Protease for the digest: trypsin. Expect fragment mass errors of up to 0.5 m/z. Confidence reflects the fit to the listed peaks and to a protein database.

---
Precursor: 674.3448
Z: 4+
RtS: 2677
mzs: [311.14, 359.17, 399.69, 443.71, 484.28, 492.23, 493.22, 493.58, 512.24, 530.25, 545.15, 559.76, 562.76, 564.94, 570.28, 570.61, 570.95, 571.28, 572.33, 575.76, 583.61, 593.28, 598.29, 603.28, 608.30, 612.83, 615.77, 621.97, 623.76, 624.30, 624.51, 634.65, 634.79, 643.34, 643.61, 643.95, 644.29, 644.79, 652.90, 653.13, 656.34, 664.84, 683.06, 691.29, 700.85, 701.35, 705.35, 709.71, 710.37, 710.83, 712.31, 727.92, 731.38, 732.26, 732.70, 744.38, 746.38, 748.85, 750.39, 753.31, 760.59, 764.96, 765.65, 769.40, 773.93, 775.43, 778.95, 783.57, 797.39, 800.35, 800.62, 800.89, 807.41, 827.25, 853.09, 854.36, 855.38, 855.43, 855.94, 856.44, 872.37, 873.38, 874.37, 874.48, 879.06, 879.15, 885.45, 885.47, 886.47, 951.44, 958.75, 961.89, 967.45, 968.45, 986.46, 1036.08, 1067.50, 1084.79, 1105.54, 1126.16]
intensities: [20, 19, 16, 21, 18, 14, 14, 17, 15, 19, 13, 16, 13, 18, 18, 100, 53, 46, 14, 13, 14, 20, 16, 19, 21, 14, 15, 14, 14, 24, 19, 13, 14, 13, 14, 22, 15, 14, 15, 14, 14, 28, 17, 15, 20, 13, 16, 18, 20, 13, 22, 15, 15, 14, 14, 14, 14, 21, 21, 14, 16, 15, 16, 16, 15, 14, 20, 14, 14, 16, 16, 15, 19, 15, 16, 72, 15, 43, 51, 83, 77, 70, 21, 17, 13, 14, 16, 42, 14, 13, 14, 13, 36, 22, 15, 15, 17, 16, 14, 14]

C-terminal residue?
Lysine (K)

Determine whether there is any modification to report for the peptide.
None to report.

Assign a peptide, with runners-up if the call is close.
AGHINYDTIPNVIYTHPEVAWVGK, probability 99%

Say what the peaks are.
570.61 y_15 3+
656.34 b_6
854.36 b_8-H2O
855.38 b_8-H2O M+1
855.94 y_15 2+
856.44 y_22 3+
872.37 b_8
885.47 y_8
886.47 y_8 M+1
967.45 b_9-H2O
968.45 b_9-H2O M+1